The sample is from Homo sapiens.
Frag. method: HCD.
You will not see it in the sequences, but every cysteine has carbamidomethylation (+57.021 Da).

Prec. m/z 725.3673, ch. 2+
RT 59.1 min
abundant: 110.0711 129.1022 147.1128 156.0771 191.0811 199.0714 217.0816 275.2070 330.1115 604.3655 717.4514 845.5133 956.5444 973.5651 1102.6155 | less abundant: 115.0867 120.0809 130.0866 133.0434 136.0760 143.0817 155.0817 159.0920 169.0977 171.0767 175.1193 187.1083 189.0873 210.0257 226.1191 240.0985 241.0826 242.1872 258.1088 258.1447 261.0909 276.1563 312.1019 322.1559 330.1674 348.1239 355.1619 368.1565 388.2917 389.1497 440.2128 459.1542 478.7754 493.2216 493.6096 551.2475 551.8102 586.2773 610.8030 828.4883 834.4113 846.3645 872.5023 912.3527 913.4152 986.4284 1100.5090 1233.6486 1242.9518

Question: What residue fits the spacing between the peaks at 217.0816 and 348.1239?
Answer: Between the peaks lies a gap of 131.0423, matching methionine (M), for which the residue mass is 131.0405.

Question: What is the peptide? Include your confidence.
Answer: ESMEQQLSELKK (confidence 99%)

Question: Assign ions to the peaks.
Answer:
y1-H2O: 129.1022
y1-NH3: 130.0866
y1: 147.1128
a2: 189.0873
b2-H2O: 199.0714
b2: 217.0816
int. EQ-H2O: 240.0985
int. LK: 242.1872
int. EQ: 258.1088
int. ME: 261.0909
y2: 275.2070
b3-H2O: 330.1115
int. LSE: 330.1674
b3: 348.1239
y3: 388.2917
int. MEQ: 389.1497
b4-H2O: 459.1542
y8-NH3 2+: 478.7754
y9 2+: 551.8102
y5: 604.3655
y6: 717.4514
y7-NH3: 828.4883
y7: 845.5133
b7: 846.3645
y8-NH3: 956.5444
y8: 973.5651
y9: 1102.6155
y10: 1233.6486

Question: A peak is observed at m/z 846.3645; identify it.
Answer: The peak at m/z 846.3645 belongs to b7, i.e. the first 7 residues (ESMEQQL), charge 1+.

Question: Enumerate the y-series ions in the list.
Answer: y1, y2, y3, y5, y6, y7, y8, y9 and y10.